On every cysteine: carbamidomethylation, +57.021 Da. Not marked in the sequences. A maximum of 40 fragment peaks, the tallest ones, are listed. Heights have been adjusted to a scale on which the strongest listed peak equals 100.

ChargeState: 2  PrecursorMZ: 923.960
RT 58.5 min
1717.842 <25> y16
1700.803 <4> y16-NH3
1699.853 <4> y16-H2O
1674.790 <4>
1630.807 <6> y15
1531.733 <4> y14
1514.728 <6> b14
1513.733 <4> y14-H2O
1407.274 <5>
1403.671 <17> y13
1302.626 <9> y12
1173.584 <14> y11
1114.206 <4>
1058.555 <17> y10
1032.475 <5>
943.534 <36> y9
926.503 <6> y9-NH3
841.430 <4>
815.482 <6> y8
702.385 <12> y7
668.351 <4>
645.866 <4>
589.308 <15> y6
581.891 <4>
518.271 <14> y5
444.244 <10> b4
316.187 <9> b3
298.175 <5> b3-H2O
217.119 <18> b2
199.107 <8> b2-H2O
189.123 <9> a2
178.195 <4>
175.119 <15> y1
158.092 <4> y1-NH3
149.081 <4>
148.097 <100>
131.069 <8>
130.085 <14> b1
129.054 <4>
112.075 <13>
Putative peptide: (+28.03)-TSVQTEDDQLIAGQSAR - 90%
PTMs: dimethylation on the N-terminus
Intensity explained: 64%
Cleavages seen: 14 of 16
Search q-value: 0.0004
Precursor neutral mass: 1845.905 Da
Residues the ladder does not order: G13-Q14, S15-A16

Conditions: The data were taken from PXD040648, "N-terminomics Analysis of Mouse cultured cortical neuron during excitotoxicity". This sample is of Mus musculus origin. RIPA lysates, acetone precipitation, reduction/alkylation, light/heavy formaldehyde dimethylation, 1:1 mixing, trypsin digestion, polyglycerol-aldehyde negative selection of N-terminal peptides (TAILS), SDB-RPS desalting, fractionation, LC-MS/MS on LTQ-Orbitrap. Recorded for this sample: strain: C57BL/6; material: primary cortical neurons (embryonic, 7 days in vitro); medium: neurobasal medium with B27; extract: N-terminal peptide enrichment (TAILS); fraction: fraction 1. The protein sample was treated with trypsin for digestion. Spectra were acquired by HCD fragmentation; the instrument was LTQ Orbitrap.